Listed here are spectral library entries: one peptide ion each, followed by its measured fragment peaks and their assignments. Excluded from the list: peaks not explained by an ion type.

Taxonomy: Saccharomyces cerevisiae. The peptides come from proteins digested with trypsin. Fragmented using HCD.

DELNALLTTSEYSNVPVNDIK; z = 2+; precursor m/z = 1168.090
129.10 / 0.024 [y1-H2O],
186.09 / 0.047 [int NA],
228.14 / 0.030 [int LN],
245.08 / 0.126 [b2],
260.20 / 0.049 [y2],
299.17 / 0.096 [int LNA],
311.17 / 0.036 [int NVP],
358.16 / 0.058 [b3],
375.23 / 0.033 [y3],
426.20 / 0.151 [int PVND],
472.20 / 0.047 [b4],
489.27 / 0.099 [y4],
525.23 / 0.026 [b5-H2O],
526.22 / 0.060 [b5-NH3],
539.28 / 0.053 [int PVNDI],
543.24 / 0.350 [b5],
628.34 / 0.051 [a6],
639.31 / 0.065 [b6-NH3],
656.33 / 0.156 [b6],
667.38 / 0.048 [y6-H2O],
668.37 / 0.049 [y6-NH3],
685.39 / 1.000 [y6],
769.41 / 0.070 [b7],
784.46 / 0.074 [y7],
898.50 / 0.042 [y8],
985.53 / 0.083 [y9],
1148.61 / 0.089 [y10],
1277.64 / 0.042 [y11],
1278.63 / 0.049 [y11 13C],
1364.68 / 0.099 [y12],
1465.74 / 0.105 [y13],
1566.78 / 0.143 [y14],
1679.87 / 0.066 [y15]
Match confidence: 0.99

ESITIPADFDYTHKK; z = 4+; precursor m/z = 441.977
102.06 / 0.294 [a1],
110.07 / 0.207 [imm. H],
120.08 / 0.721 [imm. F],
129.10 / 0.565 [y1-H2O],
130.09 / 0.226 [y1-NH3],
136.08 / 1.000 [imm. Y],
147.11 / 0.337 [y1],
199.07 / 0.104 [b2-H2O],
275.21 / 0.133 [y2],
284.12 / 0.166 [int PAD],
312.15 / 0.201 [b3-H2O],
407.87 / 0.127 [y10+++],
413.20 / 0.342 [b4-H2O],
431.22 / 0.152 [b4],
469.74 / 0.118 [y7++],
513.32 / 0.105 [y4],
546.22 / 0.111 [int PADFD],
562.78 / 0.152 [y9++],
611.30 / 0.135 [y10++],
676.38 / 0.162 [y5],
791.40 / 0.174 [y6],
938.48 / 0.106 [y7],
1124.54 / 0.102 [y9]
Match confidence: 0.99

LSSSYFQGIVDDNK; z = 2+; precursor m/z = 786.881
101.07 / 0.332 [imm. Q],
120.08 / 0.600 [imm. F],
129.10 / 0.648 [y1-H2O],
130.09 / 0.241 [y1-NH3],
136.08 / 1.000 [imm. Y],
147.11 / 0.484 [y1],
173.13 / 0.325 [a2],
183.11 / 0.212 [b2-H2O],
201.12 / 0.458 [b2],
244.13 / 0.445 [y2-NH3],
261.16 / 0.336 [y2],
270.15 / 0.237 [b3-H2O],
491.22 / 0.535 [y4],
590.28 / 0.349 [y5],
760.39 / 0.911 [y7],
871.42 / 0.364 [y8-NH3],
888.44 / 0.307 [y8],
1035.52 / 0.587 [y9]
Match confidence: 0.99

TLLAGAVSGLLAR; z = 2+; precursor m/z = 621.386
175.12 / 0.373 [y1],
187.15 / 0.824 [a2],
197.13 / 0.185 [b2-H2O],
215.14 / 1.000 [b2],
228.14 / 0.203 [int GAV],
328.23 / 0.181 [b3],
616.38 / 0.379 [y6],
715.45 / 0.245 [y7],
843.51 / 0.774 [y9],
914.54 / 0.778 [y10],
1027.63 / 0.355 [y11]
Match confidence: 0.99